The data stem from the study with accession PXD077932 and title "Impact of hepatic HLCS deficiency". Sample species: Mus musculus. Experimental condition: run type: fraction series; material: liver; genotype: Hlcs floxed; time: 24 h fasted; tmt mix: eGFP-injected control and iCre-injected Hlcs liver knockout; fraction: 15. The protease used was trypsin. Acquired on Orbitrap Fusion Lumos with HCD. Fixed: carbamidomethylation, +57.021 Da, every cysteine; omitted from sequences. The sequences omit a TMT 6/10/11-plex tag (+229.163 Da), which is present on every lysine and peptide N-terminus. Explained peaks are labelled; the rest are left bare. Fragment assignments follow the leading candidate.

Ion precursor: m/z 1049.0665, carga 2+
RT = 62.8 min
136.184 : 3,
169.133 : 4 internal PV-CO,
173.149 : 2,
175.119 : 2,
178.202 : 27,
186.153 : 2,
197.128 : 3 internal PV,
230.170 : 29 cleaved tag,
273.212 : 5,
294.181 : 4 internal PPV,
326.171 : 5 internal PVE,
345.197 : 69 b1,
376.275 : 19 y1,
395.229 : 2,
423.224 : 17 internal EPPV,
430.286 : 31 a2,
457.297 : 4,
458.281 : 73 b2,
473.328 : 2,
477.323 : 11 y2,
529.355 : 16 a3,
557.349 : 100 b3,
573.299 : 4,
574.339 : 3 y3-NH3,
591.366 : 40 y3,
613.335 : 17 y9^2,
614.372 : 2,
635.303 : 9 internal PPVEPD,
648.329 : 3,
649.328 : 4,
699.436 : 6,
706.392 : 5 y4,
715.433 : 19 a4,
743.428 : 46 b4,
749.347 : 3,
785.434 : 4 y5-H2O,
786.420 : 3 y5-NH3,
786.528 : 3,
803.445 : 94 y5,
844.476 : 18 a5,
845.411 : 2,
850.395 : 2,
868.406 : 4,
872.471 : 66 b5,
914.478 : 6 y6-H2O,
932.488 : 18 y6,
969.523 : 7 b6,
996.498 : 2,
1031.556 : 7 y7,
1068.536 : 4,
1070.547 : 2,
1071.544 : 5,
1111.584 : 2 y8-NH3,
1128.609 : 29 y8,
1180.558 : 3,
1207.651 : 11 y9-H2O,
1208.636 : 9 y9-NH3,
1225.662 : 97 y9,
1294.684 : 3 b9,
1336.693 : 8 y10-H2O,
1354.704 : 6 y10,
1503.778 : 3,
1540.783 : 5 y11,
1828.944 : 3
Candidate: DIVWEPPVEPDNTK (0.99)
PTMs: only the fixed ones; Elemental formula: C90[13C]8H151N19[15N]2O29; Calculated mass: 2096.1196 Da; Precursor error: -0.5 ppm; Cleavages seen: 13 of 13; Order not shown by the fragments: none